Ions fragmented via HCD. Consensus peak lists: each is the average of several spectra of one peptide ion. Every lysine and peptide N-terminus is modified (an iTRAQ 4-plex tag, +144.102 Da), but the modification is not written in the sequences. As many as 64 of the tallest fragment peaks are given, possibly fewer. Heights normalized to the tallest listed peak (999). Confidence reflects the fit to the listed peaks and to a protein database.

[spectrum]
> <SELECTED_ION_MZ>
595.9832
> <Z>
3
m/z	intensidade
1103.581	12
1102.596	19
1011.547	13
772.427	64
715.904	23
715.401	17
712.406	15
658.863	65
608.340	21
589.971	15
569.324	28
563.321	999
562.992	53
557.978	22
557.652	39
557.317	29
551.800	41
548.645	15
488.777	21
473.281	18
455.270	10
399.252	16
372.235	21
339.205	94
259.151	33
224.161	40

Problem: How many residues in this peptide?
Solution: Length: 13 residues.

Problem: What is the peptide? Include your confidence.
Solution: NITIGS(ph)LADTEKR (98%)

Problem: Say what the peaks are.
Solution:
m/z 224.161: y2²⁺
m/z 259.151: b1
m/z 339.205: y4²⁺
m/z 372.235: b2
m/z 455.270: b3-H2O
m/z 473.281: b3
m/z 488.777: y7²⁺
m/z 551.800: y9-H3PO4²⁺
m/z 563.321: precursor-H3PO4³⁺
m/z 589.971: precursor-H2O³⁺
m/z 608.340: y10-H3PO4²⁺
m/z 658.863: y11-H3PO4²⁺
m/z 712.406: b6-H3PO4
m/z 715.401: y12-H3PO4²⁺
m/z 715.904: y12-H3PO4²⁺ 13C
m/z 1011.547: b9-H3PO4
m/z 1102.596: y9-H3PO4
m/z 1103.581: y9-H3PO4 13C